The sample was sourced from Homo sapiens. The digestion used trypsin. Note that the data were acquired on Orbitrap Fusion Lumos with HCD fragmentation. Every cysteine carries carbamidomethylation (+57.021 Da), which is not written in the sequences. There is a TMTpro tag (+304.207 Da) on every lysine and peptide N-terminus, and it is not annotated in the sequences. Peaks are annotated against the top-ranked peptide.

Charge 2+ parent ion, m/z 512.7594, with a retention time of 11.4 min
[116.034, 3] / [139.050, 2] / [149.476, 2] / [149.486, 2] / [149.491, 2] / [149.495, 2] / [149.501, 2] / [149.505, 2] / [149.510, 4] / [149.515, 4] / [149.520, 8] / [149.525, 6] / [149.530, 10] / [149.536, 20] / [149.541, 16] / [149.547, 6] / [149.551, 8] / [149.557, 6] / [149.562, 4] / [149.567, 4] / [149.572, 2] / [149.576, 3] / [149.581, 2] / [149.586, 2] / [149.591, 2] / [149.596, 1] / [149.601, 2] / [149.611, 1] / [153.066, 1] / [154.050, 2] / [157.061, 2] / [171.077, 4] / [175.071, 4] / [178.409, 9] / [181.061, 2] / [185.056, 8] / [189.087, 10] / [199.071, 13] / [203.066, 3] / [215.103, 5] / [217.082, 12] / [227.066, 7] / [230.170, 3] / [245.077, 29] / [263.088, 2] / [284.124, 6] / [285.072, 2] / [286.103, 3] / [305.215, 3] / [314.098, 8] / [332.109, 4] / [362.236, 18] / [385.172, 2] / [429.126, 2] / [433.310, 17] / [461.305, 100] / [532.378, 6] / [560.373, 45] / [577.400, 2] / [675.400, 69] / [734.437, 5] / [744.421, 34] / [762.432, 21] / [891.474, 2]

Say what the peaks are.
* 263.09 = y2 +ED
* 362.24 = b1 +G
* 461.31 = b2 +V
* 560.37 = b3 +V
* 675.40 = b4 +D
* 762.43 = b5 +S
* 891.47 = b6 +E
* 116.03 = y1-H2O
* 245.08 = y2-H2O
* 332.11 = y3-H2O
* 744.42 = b5-H2O
* 433.31 = a2
* 532.38 = a3
* 734.44 = a5
* 175.07 = internal DS-CO
* 185.06 = internal DS-H2O
* 189.09 = internal SE-CO
* 199.07 = internal SE-H2O
* 203.07 = internal DS
* 215.10 = internal VD
* 217.08 = internal SE
* 305.22 = tag ion

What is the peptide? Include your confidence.
#1 GVVDSED	firm

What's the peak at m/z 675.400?
m/z 675.400 is due to b4, that is, the first 4 residues (GVVD), charge 1+.